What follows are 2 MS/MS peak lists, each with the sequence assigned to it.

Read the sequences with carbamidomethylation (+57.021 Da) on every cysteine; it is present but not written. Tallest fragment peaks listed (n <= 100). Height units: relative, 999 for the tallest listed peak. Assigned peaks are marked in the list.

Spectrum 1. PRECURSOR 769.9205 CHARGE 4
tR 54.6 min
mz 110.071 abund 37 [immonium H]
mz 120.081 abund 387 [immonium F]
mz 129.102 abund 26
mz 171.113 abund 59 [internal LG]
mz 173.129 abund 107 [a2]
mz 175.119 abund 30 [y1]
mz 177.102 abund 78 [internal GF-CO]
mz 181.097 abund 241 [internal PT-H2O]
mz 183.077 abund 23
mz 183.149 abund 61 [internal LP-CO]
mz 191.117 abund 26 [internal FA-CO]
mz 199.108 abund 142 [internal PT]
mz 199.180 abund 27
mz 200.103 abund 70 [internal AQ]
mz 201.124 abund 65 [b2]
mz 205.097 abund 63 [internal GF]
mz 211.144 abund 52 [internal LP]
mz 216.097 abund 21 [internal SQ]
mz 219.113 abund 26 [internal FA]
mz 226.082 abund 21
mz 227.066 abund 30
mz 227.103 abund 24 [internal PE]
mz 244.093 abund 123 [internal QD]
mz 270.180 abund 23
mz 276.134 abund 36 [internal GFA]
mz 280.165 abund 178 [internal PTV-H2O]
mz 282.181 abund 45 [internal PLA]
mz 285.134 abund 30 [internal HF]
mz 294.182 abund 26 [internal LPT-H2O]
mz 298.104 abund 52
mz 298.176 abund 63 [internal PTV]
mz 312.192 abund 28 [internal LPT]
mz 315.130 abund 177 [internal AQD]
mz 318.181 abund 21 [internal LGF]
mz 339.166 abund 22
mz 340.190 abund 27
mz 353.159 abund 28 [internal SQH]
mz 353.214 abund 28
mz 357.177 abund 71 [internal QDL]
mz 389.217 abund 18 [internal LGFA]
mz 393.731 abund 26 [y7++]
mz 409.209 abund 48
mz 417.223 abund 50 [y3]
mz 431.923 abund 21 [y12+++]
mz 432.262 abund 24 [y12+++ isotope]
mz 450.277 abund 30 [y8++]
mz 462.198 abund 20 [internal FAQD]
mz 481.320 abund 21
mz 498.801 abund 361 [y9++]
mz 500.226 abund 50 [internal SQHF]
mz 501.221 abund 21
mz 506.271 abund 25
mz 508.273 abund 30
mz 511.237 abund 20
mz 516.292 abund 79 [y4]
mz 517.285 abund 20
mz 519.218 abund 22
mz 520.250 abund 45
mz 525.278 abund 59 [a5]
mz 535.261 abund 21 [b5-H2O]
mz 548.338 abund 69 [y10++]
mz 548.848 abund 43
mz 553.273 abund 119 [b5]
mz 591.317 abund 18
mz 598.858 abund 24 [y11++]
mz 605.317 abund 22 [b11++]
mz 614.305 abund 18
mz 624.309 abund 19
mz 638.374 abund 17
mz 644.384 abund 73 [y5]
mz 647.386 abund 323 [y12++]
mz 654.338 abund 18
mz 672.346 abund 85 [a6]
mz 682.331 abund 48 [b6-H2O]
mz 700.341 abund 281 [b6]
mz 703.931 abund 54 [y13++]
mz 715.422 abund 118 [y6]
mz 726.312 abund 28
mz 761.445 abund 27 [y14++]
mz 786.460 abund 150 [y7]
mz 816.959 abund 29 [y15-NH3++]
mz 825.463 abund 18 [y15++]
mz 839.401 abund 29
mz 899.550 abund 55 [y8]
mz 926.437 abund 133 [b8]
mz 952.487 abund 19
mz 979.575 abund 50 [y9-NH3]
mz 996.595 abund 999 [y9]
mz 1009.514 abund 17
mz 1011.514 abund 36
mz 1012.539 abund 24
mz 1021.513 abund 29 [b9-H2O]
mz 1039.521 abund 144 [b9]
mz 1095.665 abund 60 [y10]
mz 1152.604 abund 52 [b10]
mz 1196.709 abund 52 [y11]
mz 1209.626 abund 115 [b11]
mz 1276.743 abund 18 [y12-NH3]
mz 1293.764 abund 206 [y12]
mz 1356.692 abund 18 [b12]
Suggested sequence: SLSQHFPELLGFAQDLPTVPLAAKVNQR
Confidence in the match: 0.99
Mods: none; Precursor mass error: +0.8 ppm; Intensity explained: 89%

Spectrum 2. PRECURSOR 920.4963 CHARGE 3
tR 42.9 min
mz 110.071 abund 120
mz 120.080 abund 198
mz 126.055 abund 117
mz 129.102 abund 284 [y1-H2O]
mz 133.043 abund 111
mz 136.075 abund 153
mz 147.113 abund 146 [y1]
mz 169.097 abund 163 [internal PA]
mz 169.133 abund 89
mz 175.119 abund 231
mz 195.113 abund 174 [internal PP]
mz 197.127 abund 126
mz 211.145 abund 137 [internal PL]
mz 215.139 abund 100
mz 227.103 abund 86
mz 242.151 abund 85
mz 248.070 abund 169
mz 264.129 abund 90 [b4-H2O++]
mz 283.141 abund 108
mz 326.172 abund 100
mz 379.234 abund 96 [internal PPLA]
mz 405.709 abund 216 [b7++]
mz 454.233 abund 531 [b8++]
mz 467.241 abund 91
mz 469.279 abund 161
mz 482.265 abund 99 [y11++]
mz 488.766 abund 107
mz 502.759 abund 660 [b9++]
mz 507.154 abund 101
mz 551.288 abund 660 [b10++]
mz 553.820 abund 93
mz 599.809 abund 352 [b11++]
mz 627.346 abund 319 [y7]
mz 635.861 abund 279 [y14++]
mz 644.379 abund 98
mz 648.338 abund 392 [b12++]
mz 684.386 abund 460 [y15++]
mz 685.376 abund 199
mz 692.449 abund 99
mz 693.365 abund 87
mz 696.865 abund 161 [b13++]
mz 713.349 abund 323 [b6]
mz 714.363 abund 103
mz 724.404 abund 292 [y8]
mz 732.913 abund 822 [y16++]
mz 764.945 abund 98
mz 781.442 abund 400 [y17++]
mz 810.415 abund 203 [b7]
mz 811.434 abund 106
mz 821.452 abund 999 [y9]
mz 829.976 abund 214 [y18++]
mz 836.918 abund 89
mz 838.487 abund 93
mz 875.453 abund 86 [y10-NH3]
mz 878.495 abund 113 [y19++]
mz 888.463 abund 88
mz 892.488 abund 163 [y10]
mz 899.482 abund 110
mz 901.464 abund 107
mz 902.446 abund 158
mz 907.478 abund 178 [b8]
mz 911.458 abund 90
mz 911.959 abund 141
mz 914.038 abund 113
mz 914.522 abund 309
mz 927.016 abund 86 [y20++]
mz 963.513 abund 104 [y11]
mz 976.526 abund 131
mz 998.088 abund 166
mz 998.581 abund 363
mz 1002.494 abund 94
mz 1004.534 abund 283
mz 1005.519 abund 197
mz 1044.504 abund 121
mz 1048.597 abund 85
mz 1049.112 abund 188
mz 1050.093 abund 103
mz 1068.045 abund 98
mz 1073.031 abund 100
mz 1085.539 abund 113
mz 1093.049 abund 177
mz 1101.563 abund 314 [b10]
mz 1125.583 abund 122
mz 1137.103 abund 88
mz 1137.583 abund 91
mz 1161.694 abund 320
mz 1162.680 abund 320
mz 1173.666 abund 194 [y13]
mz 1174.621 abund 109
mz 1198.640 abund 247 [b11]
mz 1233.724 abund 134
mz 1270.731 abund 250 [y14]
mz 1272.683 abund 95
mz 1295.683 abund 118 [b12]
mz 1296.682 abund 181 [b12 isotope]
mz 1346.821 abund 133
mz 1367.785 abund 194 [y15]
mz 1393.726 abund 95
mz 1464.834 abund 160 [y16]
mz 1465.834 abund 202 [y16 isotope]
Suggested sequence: MARWPAPPPPPPPPPPLAAPPPPGASAK
Confidence in the match: 0.99
Mods: none; Precursor mass error: -4.0 ppm; Intensity explained: 58%

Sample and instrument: Conditions of this sample: run type: standard. Fragmentation by HCD. The peptides are synthetic standards.